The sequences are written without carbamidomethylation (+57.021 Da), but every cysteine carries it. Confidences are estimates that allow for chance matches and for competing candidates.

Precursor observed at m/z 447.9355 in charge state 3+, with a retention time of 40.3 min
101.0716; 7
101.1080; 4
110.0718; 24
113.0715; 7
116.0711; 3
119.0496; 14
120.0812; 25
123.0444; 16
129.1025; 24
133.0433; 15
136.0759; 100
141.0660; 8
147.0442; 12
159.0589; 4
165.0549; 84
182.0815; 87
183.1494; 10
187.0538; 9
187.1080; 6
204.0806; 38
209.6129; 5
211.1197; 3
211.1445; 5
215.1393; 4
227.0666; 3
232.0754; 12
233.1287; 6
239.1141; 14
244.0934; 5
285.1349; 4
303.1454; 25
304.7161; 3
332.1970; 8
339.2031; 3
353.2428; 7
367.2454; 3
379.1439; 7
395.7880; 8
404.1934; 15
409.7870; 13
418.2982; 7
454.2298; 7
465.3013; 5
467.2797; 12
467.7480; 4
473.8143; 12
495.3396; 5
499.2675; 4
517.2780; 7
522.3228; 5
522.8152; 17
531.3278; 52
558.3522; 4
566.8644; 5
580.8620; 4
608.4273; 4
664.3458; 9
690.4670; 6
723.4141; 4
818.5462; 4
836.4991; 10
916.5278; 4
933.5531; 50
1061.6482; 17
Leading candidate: KPLRLPLQDVY
Match confidence: high
PTMs: none
Monoisotopic mass: 1340.7816 Da
Mass error: +2.3 ppm
Explained intensity: 40%
Bonds covered: 7 of 10
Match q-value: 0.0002
Observed mass: 1340.785 Da
Order not fixed by the main ion series: K1-R4
Assignments: 101.0716 -> immonium Q, 101.1080 -> a1, 136.0759 -> immonium Y, 182.0815 -> y1, 304.7161 -> b5^2+, 339.2031 -> internal PLQ, 353.2428 -> b6^2+, 367.2454 -> internal PLR, 409.7870 -> b7^2+, 454.2298 -> internal PLQD, 465.3013 -> b8-NH3^2+, 473.8143 -> b8^2+, 495.3396 -> b4, 522.3228 -> b9-H2O^2+, 522.8152 -> b9-NH3^2+, 531.3278 -> b9^2+, 580.8620 -> b10^2+, 608.4273 -> b5, 690.4670 -> internal PLRLPL, 1061.6482 -> b9

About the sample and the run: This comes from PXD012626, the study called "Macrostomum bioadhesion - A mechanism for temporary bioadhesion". The sample derives from Macrostomum lignano. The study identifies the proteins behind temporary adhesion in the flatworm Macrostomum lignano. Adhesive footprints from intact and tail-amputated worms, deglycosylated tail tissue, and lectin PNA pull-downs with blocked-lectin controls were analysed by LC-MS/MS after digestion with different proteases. The digest was prepared with Lys-N. Spectra from Q Exactive, fragmentation method HCD.